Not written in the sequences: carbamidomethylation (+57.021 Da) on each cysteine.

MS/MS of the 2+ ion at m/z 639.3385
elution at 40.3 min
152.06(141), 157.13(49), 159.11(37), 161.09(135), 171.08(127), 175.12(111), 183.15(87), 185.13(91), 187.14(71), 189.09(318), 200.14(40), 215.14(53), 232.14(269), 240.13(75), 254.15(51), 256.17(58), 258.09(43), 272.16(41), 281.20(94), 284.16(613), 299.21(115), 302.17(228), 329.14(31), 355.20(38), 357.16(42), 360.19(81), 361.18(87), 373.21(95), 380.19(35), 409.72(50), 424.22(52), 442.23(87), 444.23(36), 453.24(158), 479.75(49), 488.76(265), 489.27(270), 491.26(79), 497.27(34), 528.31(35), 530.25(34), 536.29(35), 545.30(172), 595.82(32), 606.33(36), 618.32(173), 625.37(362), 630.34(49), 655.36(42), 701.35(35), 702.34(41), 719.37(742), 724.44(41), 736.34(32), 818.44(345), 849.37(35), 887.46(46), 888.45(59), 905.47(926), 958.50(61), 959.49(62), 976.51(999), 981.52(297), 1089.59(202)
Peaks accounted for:
ion	m/z
y1+	175.12
y2+	232.14
y3+	361.18
y4+	489.27
y5+	618.32
y6+	719.37
y6++	360.19
y7+	818.44
y7++	409.72
y8+	905.47
y8++	453.24
y9+	976.51
y9++	488.76
y10+	1089.59
y10++	545.30
y11++	595.82
b2+	189.09
b3+	302.17
b4+	373.21
y6-NH3+	702.34
y8-H2O+	887.46
y8-NH3+	888.45
y8-H2O++	444.23
y9-H2O+	958.50
y9-H2O++	479.75
y10-H2O++	536.29
b2-H2O+	171.08
b3-H2O+	284.16
b4-H2O+	355.20
b5-H2O+	442.23
a2+	161.09
precursor-H2O++	630.34
int IA-CO	157.13
int IA	185.13
int TI-CO	187.14
int TI	215.14
int IAS-H2O	254.15
int IAS	272.16
Proposed sequence: STIASVTEKEGR
Match confidence: almost certain, 99%
Next best: none in contention
Elemental formula: C52H92N16O21
Theoretical neutral mass: 1276.6623 Da
Precursor error: +0.1 ppm
Matched intensity: 79%
Bond coverage: 11 of 11
Protein: FAS1-like dehydratase domain-containing protein (SPO1598, Q5LT16)
Position in protein: 105-116
Neutral mass: 1276.662 Da

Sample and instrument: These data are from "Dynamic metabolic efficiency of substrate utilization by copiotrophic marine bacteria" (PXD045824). Species in the dataset: Alteromonas macleodii and Ruegeria pomeroyi DSS-3. Recorded for this sample: strain: DSS-3; material: cells; medium: glucose + acetate. enzyme=trypsin. The mass spectrometer used for acquisition was Orbitrap Fusion.